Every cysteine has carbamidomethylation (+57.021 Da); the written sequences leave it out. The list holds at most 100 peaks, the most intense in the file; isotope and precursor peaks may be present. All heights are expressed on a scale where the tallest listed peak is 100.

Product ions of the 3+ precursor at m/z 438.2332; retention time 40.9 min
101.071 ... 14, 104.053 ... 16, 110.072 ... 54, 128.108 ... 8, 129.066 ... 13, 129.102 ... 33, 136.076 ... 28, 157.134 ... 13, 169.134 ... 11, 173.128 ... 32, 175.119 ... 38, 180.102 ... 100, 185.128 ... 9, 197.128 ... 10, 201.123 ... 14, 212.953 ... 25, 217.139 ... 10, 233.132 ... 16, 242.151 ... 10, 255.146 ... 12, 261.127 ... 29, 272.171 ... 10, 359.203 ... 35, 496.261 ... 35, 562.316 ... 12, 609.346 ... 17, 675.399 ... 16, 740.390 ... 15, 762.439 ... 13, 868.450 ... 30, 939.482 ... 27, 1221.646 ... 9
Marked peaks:
| m/z | ion |
|---|---|
| 101.071 | int(AG-CO) |
| 104.053 | immonium M |
| 110.072 | immonium H |
| 129.066 | int(AG) |
| 157.134 | int(LA-CO) |
| 175.119 | y1+ |
| 185.128 | int(LA) |
| 197.128 | b2-CH4SO+ |
| 233.132 | a2+ |
| 242.151 | int(LAG) |
| 255.146 | y2-NH3+ |
| 261.127 | b2+ |
| 272.171 | y2+ |
| 359.203 | y3+ |
| 496.261 | y4+ |
| 609.346 | y5+ |
| 740.390 | y6+ |
| 868.450 | y8+ |
| 939.482 | y9+ |
Sequences that fit:
* IM[Oxidation]LAGAMIHSPR, probability 99%
Formula: C56H97N17O15S2
Backbone bonds with an ion: 9 of 11
Neutral mass: 1311.678 Da
Order taken from the database: I1-M2, G5-A6

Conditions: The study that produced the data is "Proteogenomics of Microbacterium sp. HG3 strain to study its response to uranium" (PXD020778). The sample originates from Microbacterium sp. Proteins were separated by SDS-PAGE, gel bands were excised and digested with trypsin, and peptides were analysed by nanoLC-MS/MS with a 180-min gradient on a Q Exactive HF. Protein digestion was performed with trypsin. Note that the instrument was Q Exactive HF.